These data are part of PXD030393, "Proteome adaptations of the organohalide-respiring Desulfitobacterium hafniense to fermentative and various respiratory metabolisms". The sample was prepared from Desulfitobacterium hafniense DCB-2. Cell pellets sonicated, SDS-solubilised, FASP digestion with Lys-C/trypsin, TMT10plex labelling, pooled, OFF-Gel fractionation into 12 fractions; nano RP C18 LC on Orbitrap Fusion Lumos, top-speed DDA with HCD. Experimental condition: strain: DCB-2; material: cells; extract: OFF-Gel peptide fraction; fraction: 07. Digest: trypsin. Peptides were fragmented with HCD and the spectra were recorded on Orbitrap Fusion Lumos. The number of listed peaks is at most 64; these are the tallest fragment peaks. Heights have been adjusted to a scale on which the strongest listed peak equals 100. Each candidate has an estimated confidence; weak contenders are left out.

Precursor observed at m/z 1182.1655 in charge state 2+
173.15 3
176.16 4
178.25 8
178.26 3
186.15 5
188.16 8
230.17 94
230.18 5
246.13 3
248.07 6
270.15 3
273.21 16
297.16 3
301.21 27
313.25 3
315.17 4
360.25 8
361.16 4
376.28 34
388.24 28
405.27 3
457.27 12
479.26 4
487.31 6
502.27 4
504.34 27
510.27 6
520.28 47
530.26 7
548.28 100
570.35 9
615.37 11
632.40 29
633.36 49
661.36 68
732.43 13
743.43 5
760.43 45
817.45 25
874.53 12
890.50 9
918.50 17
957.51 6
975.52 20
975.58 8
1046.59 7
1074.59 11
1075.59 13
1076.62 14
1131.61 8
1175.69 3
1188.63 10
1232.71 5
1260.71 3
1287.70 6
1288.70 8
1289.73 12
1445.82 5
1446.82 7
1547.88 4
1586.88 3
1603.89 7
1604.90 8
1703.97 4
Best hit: (+229.16)-ASC(+57.02)IVGTGVGGVTTLEQQK(+229.16)
ID confidence: 99%
Formula: C95[13C]8H177N25[15N]2O33S
Calculated monoisotopic mass: 2362.2932 Da
Cleavages seen: 17 of 18
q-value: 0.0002
From protein: 3-oxoacyl-[acyl-carrier-protein] synthase 2 (Dhaf_3814, B8FRS0)
Protein positions: 101-119
Species: Desulfitobacterium hafniense
Precursor neutral mass: 2362.316 Da
Residues whose order the peaks leave open: L15-E16
Ion assignments:
| m/z | ion |
|---|---|
| 230.17 | intact tag |
| 248.07 | internal SC(+57.02) |
| 273.21 | a1 |
| 301.21 | b1 |
| 315.17 | internal VGTG |
| 360.25 | a2 |
| 361.16 | internal SC(+57.02)I |
| 376.28 | y1 |
| 388.24 | b2 |
| 487.31 | y2-NH3 |
| 504.34 | y2 |
| 520.28 | a3 |
| 530.26 | b3-H2O |
| 548.28 | b3 |
| 615.37 | y3-NH3 |
| 632.40 | y3 |
| 633.36 | a4 |
| 661.36 | b4 |
| 732.43 | a5 |
| 743.43 | y4-H2O |
| 760.43 | b5 |
| 817.45 | b6 |
| 874.53 | y5 |
| 890.50 | a7 |
| 918.50 | b7 |
| 957.51 | b8-H2O |
| 975.52 | b8 |
| 975.58 | y6 |
| 1046.59 | a9 |
| 1074.59 | b9 |
| 1075.59 | b9 iso1 |
| 1076.62 | y7 |
| 1131.61 | b10 |
| 1175.69 | y8 |
| 1188.63 | b11 |
| 1232.71 | y9 |
| 1287.70 | b12 |
| 1288.70 | b12 iso1 |
| 1289.73 | y10 |
| 1445.82 | y12 |
| 1446.82 | y12 iso1 |
| 1586.88 | y14-NH3 |
| 1603.89 | y14 |
| 1604.90 | y14 iso1 |